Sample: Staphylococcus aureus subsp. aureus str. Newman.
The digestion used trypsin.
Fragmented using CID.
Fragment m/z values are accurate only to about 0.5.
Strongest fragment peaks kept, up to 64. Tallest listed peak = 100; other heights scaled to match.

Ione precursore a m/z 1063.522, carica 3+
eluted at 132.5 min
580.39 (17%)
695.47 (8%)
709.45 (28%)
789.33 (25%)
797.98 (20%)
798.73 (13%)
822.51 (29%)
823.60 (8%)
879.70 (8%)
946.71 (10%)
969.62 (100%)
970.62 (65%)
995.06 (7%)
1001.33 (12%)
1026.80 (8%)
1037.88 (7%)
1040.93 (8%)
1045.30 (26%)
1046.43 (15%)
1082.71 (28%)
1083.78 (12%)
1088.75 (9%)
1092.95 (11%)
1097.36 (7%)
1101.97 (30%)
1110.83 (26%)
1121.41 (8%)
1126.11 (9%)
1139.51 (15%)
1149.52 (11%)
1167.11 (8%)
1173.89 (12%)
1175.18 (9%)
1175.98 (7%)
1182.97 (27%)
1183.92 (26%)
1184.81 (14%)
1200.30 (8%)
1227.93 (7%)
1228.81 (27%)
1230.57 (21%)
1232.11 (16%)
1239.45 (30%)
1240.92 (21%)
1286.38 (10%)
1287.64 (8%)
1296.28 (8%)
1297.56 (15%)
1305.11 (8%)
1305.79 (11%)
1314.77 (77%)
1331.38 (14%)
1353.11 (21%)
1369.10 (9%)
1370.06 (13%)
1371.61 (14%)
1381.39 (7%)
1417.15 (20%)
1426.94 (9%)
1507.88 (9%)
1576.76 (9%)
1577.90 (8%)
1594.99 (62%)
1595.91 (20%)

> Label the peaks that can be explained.
y4 580.39; y5 709.45; y6 822.51; y7 969.62; y8 1082.71; y14(2+) 879.70; y16(2+) 1001.33; y18(2+) 1139.51; y19(2+) 1182.97; y20(2+) 1239.45; y22(2+) 1353.11; b17(2+) 946.71; b20(2+) 1110.83; b22(2+) 1240.92; b23(2+) 1305.11; b26(2+) 1507.88; b7-NH3 695.47; b21-H2O(2+) 1175.18; y13(2+) or b14(2+) 797.98; y13 or b14 1594.99; y6 iso1 823.60; y7 iso1 970.62; y8 iso1 1083.78

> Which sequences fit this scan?
GADIQNILSFEKDYPEANTIFLEQNYR
Reliability: secure

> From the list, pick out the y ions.
y4, y5, y6, y7, y8, y14, y16, y18, y19, y20 and y22.

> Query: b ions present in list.
b17, b20, b22, b23 and b26.